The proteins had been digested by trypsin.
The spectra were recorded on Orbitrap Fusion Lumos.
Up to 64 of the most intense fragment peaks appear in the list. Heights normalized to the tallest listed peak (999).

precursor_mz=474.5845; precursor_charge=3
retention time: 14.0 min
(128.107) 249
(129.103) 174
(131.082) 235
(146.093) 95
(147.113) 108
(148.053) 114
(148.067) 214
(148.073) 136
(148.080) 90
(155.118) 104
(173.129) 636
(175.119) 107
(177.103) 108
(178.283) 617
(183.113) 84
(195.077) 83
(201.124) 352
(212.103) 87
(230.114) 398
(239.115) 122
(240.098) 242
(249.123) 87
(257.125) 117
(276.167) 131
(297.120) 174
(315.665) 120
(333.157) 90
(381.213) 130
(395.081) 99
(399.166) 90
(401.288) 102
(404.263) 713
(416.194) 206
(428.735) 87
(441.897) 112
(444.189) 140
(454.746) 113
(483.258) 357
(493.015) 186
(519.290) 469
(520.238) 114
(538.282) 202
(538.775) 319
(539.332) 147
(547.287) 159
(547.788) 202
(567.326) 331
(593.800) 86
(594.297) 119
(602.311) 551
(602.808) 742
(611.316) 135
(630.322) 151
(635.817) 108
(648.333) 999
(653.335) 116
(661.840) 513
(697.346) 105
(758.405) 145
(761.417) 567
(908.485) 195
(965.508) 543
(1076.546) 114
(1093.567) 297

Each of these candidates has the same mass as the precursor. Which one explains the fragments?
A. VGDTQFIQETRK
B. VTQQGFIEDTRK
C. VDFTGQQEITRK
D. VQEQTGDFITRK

Selected: B, VTQQGFIEDTRK.

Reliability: 0.99
Assigned peaks:
| m/z | ion |
|---|---|
| 147.113 | y1 |
| 404.263 | y3 |
| 519.290 | y4 |
| 648.333 | y5 |
| 761.417 | y6 |
| 381.213 | y6(2+) |
| 908.485 | y7 |
| 454.746 | y7(2+) |
| 965.508 | y8 |
| 483.258 | y8(2+) |
| 1093.567 | y9 |
| 547.287 | y9(2+) |
| 611.316 | y10(2+) |
| 661.840 | y11(2+) |
| 201.124 | b2 |
| 129.103 | y1-H2O |
| 630.322 | y5-H2O |
| 315.665 | y5-H2O(2+) |
| 1076.546 | y9-NH3 |
| 538.282 | y9-H2O(2+) |
| 538.775 | y9-NH3(2+) |
| 602.311 | y10-H2O(2+) |
| 602.808 | y10-NH3(2+) |
| 183.113 | b2-H2O |
| 173.129 | a2 |
| 212.103 | internal TQ-H2O |
| 230.114 | internal TQ |
| 257.125 | internal QQ |
| 333.157 | internal QGF |
| 547.788 | y9(2+) isotope |